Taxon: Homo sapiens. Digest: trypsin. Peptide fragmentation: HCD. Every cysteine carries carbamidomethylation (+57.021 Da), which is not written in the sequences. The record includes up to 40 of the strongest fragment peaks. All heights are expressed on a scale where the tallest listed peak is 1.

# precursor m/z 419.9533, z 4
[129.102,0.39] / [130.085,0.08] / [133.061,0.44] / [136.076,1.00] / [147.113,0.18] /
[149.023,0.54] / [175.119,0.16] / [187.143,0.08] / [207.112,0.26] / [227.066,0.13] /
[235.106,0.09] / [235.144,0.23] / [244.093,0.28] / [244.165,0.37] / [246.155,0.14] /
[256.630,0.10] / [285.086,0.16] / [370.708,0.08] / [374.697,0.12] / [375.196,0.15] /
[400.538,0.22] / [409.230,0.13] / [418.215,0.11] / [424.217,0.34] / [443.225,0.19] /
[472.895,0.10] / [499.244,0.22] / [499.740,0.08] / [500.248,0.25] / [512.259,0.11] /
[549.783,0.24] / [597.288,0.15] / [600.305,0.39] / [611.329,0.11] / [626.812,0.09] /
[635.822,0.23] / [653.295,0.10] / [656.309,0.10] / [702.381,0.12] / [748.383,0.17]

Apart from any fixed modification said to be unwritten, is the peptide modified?
No.

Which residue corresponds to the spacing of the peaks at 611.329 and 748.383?
Gap: 137.054 | Match: histidine (H) | Residue mass: 137.059

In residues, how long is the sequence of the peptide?
A total of 14 residues.

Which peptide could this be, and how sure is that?
DQYATVNHHVHEAR, 99%

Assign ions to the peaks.
136.076,imm. Y
175.119,y1
207.112,internal-YA-CO
227.066,b2-NH3
235.106,internal-YA
244.093,b2
246.155,y2
256.630,y4^2
374.697,y6^2
375.196,y3
400.538,y10^3
424.217,y11^3
443.225,y7^2
500.248,y8^2
512.259,y4
549.783,y9^2
600.305,y10^2
611.329,y5
626.812,y11-H2O^2
635.822,y11^2
748.383,y6

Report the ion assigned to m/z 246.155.
m/z 246.155 is identified as y2, representing the last 2 residues (AR), charge 1+.

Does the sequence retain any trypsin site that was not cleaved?
No missed sites.

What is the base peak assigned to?
At m/z 136.076 the ion is imm. Y, which denotes the immonium ion of tyrosine.